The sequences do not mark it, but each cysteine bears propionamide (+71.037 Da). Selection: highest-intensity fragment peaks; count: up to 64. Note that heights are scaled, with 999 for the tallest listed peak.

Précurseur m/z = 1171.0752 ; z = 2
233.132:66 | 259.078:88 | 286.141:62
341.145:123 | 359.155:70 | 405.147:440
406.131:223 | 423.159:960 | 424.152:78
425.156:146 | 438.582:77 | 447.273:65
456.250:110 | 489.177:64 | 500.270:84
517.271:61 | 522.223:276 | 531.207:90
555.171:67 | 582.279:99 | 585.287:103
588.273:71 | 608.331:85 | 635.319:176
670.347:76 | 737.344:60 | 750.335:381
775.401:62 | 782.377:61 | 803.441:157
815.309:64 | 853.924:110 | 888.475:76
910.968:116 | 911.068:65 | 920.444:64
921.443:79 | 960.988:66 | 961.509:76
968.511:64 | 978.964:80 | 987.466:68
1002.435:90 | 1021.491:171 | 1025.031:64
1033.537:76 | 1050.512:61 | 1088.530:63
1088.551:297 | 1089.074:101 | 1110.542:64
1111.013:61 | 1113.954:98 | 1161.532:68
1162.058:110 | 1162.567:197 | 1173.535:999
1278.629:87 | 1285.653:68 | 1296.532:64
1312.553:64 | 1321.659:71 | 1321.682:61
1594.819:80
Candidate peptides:
- LQVEHPVTECITGLDLVQEM(ox) (99%)
Molecular formula: C100H165N25O35S2
Calculated monoisotopic mass: 2340.1341 Da
Precursor error: +0.7 ppm
Backbone bonds with an ion: 10 of 19
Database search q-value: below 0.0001
Source protein: Propionyl-CoA carboxylase alpha chain, mitochondrial (PCCA, P05165)
Location: 354-373
Species: Homo sapiens
Measured neutral mass: 2340.136 Da
Order not shown by the fragments: L1-Q2, V3-V7, T8-E9, C10-I11, G13-L14, Q18-E19
Annotated peaks:
286.14	int GLD
359.16	y3-CH4SO
405.15	y3-H2O
406.13	y3-NH3
423.16	y3
456.25	int DLVQ
522.22	y4
635.32	y5
750.34	y6
803.44	b7
853.92	b15^2
920.44	y8
1021.49	y9
1033.54	b9
1050.51	y18^2
1088.55	b19^2
1162.06	prec-H2O^2
1162.57	prec-NH3^2

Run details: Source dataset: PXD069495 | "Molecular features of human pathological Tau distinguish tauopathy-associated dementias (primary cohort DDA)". The sample originates from Homo sapiens. The sample: material: cerebral cortex; clinical group: chronic traumatic encephalopathy; extract: sarkosyl-insoluble fraction. Proteins were digested with trypsin. The spectra were recorded on timsTOF Pro.